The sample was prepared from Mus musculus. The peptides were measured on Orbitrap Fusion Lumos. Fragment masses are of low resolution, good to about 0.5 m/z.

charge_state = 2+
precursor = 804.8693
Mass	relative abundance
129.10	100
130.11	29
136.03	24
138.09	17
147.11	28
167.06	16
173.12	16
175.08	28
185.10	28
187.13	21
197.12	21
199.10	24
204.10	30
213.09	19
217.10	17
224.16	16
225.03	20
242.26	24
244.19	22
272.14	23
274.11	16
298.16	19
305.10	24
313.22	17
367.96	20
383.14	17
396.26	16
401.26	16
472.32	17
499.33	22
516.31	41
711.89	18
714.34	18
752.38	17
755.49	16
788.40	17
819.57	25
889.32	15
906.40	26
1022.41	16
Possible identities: unassigned
Neutral mass: 1607.724 Da